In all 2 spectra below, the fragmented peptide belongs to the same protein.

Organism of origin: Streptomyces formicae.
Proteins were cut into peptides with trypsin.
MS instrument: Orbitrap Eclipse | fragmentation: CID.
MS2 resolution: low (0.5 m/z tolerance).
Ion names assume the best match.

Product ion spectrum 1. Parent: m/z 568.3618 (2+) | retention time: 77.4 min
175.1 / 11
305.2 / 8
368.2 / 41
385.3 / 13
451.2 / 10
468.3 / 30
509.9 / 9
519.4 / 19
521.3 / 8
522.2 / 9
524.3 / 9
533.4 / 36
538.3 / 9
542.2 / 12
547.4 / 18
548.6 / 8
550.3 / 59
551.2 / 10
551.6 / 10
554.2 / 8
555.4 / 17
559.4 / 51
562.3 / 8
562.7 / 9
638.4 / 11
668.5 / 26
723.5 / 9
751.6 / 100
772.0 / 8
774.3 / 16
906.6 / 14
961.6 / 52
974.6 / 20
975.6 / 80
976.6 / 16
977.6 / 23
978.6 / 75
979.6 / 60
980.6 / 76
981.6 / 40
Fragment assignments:
175.1: y1
385.3: y3
555.4: y5
668.5: y6
468.3: b1
638.4: b3
751.6: b4
961.6: b6
368.2: y3-NH3
538.3: y5-NH3
723.5: a4
559.4: parent-H2O²⁺
Putative peptide: (tmtpro)-YIGIPLR
Estimated probability: 99%
Other candidates: n/a

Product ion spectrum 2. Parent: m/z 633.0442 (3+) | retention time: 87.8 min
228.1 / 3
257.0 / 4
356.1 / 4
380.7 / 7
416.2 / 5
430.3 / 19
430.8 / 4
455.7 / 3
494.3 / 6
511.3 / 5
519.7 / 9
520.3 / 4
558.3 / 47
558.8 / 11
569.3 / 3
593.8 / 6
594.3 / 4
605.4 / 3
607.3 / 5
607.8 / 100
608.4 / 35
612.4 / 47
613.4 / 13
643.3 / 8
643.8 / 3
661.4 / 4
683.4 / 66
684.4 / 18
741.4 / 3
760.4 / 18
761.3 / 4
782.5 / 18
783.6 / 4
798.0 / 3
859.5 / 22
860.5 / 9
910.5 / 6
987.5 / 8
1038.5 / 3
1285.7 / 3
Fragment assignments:
416.2: y3
612.4: y5
683.4: y6
782.5: y7
910.5: y8
455.7: y8²⁺
1038.5: y9
519.7: y9²⁺
569.3: y10²⁺
661.4: b3
760.4: b4
380.7: b4²⁺
859.5: b5
430.3: b5²⁺
987.5: b6
558.3: b7²⁺
607.8: b8²⁺
1285.7: b9
741.4: b11²⁺
798.0: b12²⁺
594.3: y5-H2O
643.3: b3-H2O or b9²⁺
613.4: y5+i
684.4: y6+i
761.3: b4+i
783.6: y7+i
860.5: b5+i
Putative peptide: (tmtpro)-LNEVVQQVAPVLQR
Estimated probability: 99%
Other candidates: n/a

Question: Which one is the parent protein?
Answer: UDP-N-acetylglucosamine--N-acetylmuramyl-(pentapeptide) pyrophosphoryl-undecaprenol N-acetylglucosamine transferase (murG, A0A291Q647).

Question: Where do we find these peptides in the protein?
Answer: YIGIPLR (155-161), LNEVVQQVAPVLQR (201-214).

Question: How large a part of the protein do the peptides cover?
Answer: That is 21 of 364 residues, so 6%.